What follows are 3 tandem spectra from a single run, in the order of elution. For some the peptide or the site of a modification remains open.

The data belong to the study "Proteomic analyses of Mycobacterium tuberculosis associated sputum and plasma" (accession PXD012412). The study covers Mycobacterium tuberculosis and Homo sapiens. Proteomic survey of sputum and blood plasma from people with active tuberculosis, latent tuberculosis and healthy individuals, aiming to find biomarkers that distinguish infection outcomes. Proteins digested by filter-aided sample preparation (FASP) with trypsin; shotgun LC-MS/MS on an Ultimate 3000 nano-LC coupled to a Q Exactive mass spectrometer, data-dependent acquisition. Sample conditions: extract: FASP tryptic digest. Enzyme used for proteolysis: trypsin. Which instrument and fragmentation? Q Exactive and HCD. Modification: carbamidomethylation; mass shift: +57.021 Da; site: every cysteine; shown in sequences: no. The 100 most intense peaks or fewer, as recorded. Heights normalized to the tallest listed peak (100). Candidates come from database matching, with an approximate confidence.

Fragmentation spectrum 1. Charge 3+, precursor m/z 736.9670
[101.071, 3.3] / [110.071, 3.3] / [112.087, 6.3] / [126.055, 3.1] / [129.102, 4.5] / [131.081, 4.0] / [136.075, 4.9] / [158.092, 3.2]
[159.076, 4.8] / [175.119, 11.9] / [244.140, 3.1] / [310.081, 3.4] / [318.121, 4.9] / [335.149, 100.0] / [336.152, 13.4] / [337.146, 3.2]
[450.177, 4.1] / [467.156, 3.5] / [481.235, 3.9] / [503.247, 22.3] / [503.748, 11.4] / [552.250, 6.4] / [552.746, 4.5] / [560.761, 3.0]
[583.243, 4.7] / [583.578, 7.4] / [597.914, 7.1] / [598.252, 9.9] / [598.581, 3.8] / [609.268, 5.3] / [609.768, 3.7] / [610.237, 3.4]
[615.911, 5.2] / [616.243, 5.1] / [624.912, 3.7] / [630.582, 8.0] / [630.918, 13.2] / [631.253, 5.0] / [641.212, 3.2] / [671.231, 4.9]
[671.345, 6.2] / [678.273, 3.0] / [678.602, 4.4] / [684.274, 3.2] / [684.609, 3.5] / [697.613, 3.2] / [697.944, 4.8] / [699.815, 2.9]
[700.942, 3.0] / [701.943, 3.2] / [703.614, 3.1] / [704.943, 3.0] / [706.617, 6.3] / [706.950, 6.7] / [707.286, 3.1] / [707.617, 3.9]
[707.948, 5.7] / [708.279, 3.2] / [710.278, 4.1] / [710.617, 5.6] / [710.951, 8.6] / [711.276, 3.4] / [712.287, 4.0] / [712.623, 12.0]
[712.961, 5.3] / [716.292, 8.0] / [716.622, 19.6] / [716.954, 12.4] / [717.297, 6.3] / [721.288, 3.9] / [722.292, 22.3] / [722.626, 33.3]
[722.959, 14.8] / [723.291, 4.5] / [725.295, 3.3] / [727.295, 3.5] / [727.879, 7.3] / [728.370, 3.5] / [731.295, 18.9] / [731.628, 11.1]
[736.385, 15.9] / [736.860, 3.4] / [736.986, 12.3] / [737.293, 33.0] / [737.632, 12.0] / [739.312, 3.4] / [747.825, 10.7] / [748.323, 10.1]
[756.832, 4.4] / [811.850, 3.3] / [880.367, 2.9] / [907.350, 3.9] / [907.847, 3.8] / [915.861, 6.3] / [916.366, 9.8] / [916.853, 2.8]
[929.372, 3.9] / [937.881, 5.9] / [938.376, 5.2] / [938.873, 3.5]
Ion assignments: 101.071 -> Imm-Q, 112.087 -> Imm-R-NH3, 131.081 -> a(2), 136.075 -> Imm-Y, 158.092 -> y(1)-NH3, 159.076 -> b(2), 175.119 -> y(1), 318.121 -> y(2)-NH3, 335.149 -> y(2), 336.152 -> y(2) iso1, 450.177 -> y(3), 503.247 -> y(8)++, 503.748 -> y(8)++ iso1, 552.250 -> y(9)-NH3++, 560.761 -> y(9)++, 609.268 -> y(10)-NH3++, 609.768 -> y(10)-NH3++ iso1, 684.274 -> y(17)+++, 684.609 -> y(17)+++ iso1, 731.295 -> p-NH3+++, 731.628 -> p-NH3+++ iso1, 747.825 -> y(12)-NH3++, 748.323 -> y(12)-NH3++ iso1, 811.850 -> y(13)-H2O++, 880.367 -> b(16)++, 937.881 -> b(17)++, 938.376 -> b(17)++ iso1, 938.873 -> b(17)++ iso2
Proposed peptides:
1) TGSGDIENYNDATQVRDCR and a calcium ion in place of two protons (+37.947 Da), position not fixed by the fragments [40%]
2) something unlisted [60%]

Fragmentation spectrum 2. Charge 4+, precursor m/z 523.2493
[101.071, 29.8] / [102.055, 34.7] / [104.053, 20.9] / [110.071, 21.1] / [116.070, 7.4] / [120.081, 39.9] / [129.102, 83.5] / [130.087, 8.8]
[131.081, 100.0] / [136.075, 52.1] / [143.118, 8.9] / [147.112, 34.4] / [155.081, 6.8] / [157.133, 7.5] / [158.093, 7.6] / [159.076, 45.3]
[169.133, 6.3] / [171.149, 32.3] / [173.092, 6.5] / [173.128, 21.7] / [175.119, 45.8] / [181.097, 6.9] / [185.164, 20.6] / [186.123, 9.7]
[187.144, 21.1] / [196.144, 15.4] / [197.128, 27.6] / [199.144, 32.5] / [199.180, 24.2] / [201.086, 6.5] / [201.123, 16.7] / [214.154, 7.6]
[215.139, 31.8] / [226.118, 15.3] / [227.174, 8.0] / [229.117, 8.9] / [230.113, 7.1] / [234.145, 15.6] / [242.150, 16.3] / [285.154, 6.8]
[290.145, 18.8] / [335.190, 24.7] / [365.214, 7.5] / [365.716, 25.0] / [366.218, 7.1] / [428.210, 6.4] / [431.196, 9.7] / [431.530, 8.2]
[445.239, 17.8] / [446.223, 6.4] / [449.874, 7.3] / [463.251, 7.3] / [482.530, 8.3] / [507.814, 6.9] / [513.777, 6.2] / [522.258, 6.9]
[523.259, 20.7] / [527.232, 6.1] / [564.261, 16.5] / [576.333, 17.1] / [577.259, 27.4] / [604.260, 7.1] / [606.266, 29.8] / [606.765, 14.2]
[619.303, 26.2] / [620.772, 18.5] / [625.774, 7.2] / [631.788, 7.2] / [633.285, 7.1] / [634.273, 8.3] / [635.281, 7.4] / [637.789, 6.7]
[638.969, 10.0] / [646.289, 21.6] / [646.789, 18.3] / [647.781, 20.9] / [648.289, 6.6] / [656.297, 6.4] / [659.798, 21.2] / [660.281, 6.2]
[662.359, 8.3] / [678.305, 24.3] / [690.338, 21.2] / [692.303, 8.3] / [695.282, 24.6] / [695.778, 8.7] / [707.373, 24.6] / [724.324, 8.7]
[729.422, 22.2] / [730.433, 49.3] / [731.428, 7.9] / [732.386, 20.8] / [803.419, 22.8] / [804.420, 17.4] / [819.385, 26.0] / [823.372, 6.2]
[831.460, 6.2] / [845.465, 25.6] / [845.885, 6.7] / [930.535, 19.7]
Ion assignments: 101.071 -> Imm-Q, 102.055 -> Imm-E, 104.053 -> Imm-M, 129.102 -> y(1)-H2O, 130.087 -> y(1)-NH3, 131.081 -> a(2), 147.112 -> y(1), 159.076 -> b(2), 234.145 -> y(2), 335.190 -> y(3), 445.239 -> y(4)-H2O, 446.223 -> y(4)-NH3, 463.251 -> y(4), 576.333 -> y(5), 606.266 -> b(11)++, 606.765 -> b(11)++ iso1, 647.781 -> b(12)-H2O++, 690.338 -> y(6)-NH3, 692.303 -> b(13)++, 707.373 -> y(6), 724.324 -> y(13)++
Proposed peptides:
1) SAELNKEVSTNTAMIQTSK and a calcium ion in place of two protons (+37.947 Da), position not fixed by the fragments [90%]
Protein match: Keratin, type I cytoskeletal 13 (KRT13, P13646)

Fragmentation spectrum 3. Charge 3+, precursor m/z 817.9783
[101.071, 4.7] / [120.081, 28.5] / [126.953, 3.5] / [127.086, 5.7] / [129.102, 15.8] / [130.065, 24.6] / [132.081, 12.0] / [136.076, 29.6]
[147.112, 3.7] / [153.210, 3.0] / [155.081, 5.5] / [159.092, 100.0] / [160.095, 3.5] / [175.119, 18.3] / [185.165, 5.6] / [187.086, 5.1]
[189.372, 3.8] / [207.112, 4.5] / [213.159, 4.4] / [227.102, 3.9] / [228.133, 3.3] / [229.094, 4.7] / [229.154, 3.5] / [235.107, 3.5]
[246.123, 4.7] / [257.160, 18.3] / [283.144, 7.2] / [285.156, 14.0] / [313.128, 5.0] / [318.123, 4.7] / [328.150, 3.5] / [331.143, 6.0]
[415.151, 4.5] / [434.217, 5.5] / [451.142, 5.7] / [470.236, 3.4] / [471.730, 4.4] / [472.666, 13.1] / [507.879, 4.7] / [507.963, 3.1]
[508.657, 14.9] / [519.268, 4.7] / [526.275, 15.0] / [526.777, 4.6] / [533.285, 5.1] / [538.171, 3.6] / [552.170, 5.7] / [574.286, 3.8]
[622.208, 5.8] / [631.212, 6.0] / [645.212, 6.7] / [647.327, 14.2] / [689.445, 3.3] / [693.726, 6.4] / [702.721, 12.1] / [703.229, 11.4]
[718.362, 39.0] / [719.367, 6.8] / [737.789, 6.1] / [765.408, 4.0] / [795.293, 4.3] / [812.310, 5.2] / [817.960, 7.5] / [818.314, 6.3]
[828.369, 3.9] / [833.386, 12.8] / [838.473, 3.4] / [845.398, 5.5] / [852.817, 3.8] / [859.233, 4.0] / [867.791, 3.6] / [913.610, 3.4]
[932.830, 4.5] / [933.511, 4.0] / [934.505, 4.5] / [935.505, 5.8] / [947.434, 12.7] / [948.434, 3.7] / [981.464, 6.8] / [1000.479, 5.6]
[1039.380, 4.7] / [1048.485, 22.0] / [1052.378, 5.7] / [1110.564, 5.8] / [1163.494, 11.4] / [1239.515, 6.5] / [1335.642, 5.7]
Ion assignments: 159.092 -> Imm-W, 160.095 -> Imm-W iso1, 175.119 -> y(1), 285.156 -> int(ANV), 313.128 -> b(3)-H2O, 318.123 -> y(2)-NH3, 331.143 -> b(3), 434.217 -> y(3), 533.285 -> y(4), 647.327 -> y(5), 718.362 -> y(6), 719.367 -> y(6) iso1, 795.293 -> y(13)++, 812.310 -> p-NH3+++, 833.386 -> y(7), 852.817 -> y(14)++, 932.830 -> y(15)++, 947.434 -> y(8), 948.434 -> y(8) iso1, 1048.485 -> y(9), 1052.378 -> y(18)-H2O++, 1163.494 -> y(10)
Proposed peptides:
1) GSWGTVCDDSWDTNDANVVCR + a calcium ion in place of two protons (+37.947 Da) (site open) [90%]
Protein match: Scavenger receptor cysteine-rich domain-containing protein DMBT1 (DMBT1, Q9UGM3)